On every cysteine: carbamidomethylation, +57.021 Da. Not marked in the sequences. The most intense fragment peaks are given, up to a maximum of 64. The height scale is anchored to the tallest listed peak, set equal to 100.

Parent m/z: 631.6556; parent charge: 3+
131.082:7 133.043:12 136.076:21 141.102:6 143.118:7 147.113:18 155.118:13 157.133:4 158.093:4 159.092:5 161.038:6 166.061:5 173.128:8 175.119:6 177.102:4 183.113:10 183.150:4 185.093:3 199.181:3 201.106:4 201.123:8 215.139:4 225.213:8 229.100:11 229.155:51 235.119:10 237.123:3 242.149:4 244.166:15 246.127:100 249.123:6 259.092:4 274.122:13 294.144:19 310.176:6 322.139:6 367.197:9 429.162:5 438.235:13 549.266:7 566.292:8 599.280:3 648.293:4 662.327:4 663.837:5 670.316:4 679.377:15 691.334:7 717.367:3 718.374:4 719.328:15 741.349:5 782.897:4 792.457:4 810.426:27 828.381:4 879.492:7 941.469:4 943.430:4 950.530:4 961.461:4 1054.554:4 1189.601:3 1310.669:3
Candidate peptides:
1) CLPDRETAASLLQAGYK	0.99
PTMs: only the fixed ones | Calculated mass: 1891.9462 Da | Precursor error: -0.6 ppm | Matched intensity: 51% | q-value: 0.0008 | Source protein: Prothrombin (F2, P00734) | Organism: Homo sapiens | Neutral mass: 1891.945 Da | Specificity: one end was not made by the enzyme
Ions assigned: y1 +K at 147.113, y2 +Y at 310.176, y3 +G at 367.197, y4 +A at 438.235, y5 +Q at 566.292, y6 +L at 679.377, y7 +L at 792.457, y8 +S at 879.492, y9 +A at 950.530, y15++ at 810.426, b2 +CL at 274.122, b8 at 943.430, y5-NH3 at 549.266, b11-NH3++ at 599.280, a1 at 133.043, a2 at 246.127, internal SL-CO at 173.128, internal SL-H2O at 183.113, internal SL at 201.123, internal LQ at 242.149, internal PDRETA at 670.316, Y immonium at 136.076

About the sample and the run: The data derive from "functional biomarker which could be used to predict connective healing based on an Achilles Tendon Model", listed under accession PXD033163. Source species: Homo sapiens. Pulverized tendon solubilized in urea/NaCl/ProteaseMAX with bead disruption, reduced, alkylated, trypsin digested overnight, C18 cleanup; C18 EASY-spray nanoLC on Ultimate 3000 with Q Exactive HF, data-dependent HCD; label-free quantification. The sample: material: Achilles tendon biopsy; clinical group: acute Achilles tendon rupture; method: C18 nanoLC, Q Exactive HF, data-dependent HCD. Enzyme used for proteolysis: trypsin. Fragmentation: HCD.